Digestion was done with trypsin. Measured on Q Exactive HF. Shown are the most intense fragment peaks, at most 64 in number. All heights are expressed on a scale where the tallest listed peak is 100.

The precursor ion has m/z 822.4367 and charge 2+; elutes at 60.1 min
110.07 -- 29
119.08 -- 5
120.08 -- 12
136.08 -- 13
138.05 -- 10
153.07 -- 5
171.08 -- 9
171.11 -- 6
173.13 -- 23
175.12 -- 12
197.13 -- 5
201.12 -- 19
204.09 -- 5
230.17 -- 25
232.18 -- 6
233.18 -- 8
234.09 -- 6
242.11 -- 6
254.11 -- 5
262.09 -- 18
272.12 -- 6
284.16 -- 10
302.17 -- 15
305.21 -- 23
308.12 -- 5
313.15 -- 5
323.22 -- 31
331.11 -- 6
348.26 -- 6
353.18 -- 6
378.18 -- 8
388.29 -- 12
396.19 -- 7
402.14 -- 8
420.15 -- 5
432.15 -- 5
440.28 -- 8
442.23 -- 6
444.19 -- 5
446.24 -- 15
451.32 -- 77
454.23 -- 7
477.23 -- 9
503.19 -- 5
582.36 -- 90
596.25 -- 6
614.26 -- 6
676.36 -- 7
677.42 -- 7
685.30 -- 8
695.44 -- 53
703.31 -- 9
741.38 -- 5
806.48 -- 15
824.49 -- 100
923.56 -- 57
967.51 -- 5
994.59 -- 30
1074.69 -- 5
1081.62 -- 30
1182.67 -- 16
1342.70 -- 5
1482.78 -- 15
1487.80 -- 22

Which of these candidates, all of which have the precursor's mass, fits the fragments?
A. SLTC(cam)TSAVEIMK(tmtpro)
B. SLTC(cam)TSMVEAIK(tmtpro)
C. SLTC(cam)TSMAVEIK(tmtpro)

Chosen: A (SLTC(cam)TSAVEIMK(tmtpro)).

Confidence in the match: confident
Peaks accounted for: 824.49: y4 | 582.36: y2 | 451.32: y1 | 923.56: y5 | 695.44: y3 | 994.59: y6 | 1081.62: y7 | 173.13: a2 | 305.21: intact tag | 201.12: b2 | 262.09: int TC(cam) | 1182.67: y8 | 302.17: b3 | 806.48: y4-H2O | 284.16: b3-H2O | 703.31: b7-H2O | 234.09: int TC(cam)-CO | 171.11: int AV | 444.19: b4-H2O | 1342.70: y9 | 420.15: int C(cam)TSA